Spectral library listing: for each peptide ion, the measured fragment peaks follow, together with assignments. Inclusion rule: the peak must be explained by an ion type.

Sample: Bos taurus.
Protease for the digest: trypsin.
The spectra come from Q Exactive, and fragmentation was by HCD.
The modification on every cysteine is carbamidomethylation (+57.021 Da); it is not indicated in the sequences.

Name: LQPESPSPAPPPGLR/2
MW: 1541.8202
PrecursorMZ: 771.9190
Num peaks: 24
175.120 5 y1
185.092 4 int(SP)
199.108 7 int(PE-CO)
225.123 13 b2-NH3
227.102 16 int(PE)
242.150 29 b2
314.135 42 int(PES)
402.739 9 y8²⁺
494.784 8 y10²⁺
498.220 7 int(PESPS)
529.296 8 y11-H2O²⁺
538.299 17 y11²⁺
539.327 4 y5
555.281 3 b5
636.386 35 y6
642.343 12 y13-H2O²⁺
651.347 100 y13²⁺
707.421 4 y7
739.356 13 b7
804.475 30 y8
891.505 6 y9
988.558 57 y10
1075.593 25 y11
1301.690 63 y13
Conf.: 0.99

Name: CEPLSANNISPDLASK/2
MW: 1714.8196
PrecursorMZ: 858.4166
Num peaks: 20
147.113 13 y1
234.145 13 y2
262.085 26 a2
290.079 33 b2
298.176 10 int(PLS)
305.181 13 y3
387.134 12 b3
500.218 11 b4
630.346 32 y6
704.879 12 y14-H2O²⁺
713.880 100 y14²⁺
717.377 47 y7
830.462 11 y8
849.403 11 p-H2O²⁺
849.902 16 p-NH3²⁺
944.506 10 y9
1058.550 20 y10
1129.578 14 y11
1216.616 44 y12
1426.758 37 y14
Conf.: 0.99

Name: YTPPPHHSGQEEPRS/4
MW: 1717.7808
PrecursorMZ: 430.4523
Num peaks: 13
237.124 48 a2
265.119 16 b2
359.205 100 y3
453.215 12 y12³⁺
485.563 10 y13³⁺
488.249 13 y4
582.269 8 y10²⁺
617.291 12 y5
630.792 16 y11²⁺
670.316 8 y12-H2O²⁺
670.808 8 y12-NH3²⁺
679.317 25 y12²⁺
871.386 5 y8-H2O
Conf.: 0.99

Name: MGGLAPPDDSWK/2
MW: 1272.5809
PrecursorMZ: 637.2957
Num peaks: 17
147.113 47 y1
189.069 7 b2
228.135 10 int(GGL)
246.090 23 b3
299.171 18 int(GGLA)
331.179 19 a4
359.174 7 b4
402.215 11 y3-H2O
420.224 5 y3
422.695 15 y7²⁺
425.165 6 int(PPDD)
430.212 6 b5
747.331 13 y6
826.367 10 y7-H2O
844.383 100 y7
915.417 24 y8
1142.549 4 y11
Conf.: 0.99